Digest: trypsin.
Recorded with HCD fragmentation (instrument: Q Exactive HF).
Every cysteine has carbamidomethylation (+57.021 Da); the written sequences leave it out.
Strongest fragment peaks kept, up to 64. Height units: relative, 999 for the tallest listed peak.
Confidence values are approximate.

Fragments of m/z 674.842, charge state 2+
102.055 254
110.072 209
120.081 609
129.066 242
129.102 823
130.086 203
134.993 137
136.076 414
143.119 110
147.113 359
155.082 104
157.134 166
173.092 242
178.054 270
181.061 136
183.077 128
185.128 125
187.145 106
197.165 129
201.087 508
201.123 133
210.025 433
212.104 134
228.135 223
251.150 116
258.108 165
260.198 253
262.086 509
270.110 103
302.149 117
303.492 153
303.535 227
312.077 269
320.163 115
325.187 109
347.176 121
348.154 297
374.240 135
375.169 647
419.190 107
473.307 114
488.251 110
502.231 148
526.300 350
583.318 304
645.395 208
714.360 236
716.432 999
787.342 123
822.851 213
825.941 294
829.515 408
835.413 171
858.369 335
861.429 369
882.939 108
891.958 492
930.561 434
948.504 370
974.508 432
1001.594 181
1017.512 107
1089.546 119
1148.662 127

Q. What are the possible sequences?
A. M[Oxidation]NILFMGPPGAGK 99%

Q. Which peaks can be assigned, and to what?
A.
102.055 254 none
110.072 209 none
120.081 609 imm(F)
129.066 242 none
129.102 823 y1-H2O
130.086 203 y1-NH3
134.993 137 none
136.076 414 none
143.119 110 none
147.113 359 y1
155.082 104 none
157.134 166 none
173.092 242 none
178.054 270 none
181.061 136 none
183.077 128 none
185.128 125 none
187.145 106 none
197.165 129 none
201.087 508 none
201.123 133 none
210.025 433 none
212.104 134 none
228.135 223 none
251.150 116 none
258.108 165 none
260.198 253 none
262.086 509 b2
270.110 103 none
302.149 117 none
303.492 153 none
303.535 227 none
312.077 269 none
320.163 115 none
325.187 109 none
347.176 121 a3
348.154 297 none
374.240 135 none
375.169 647 b3
419.190 107 none
473.307 114 none
488.251 110 b4
502.231 148 none
526.300 350 y6
583.318 304 y7
645.395 208 none
714.360 236 y8
716.432 999 none
787.342 123 none
822.851 213 none
825.941 294 none
829.515 408 none
835.413 171 none
858.369 335 none
861.429 369 y9
882.939 108 none
891.958 492 none
930.561 434 none
948.504 370 none
974.508 432 y10
1001.594 181 none
1017.512 107 none
1089.546 119 none
1148.662 127 none

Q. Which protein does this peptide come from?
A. Adenylate kinase (adk, A0A3D9HUR2, Cohnella phaseoli), residues 1 to 13; number of other genes with the same peptide: 1.

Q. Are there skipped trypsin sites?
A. Count: 0.

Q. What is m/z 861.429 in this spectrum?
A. Peak m/z 861.429 -> y9: the last 9 residues (FMGPPGAGK), charge 1+.

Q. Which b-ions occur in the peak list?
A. b2, b3 and b4.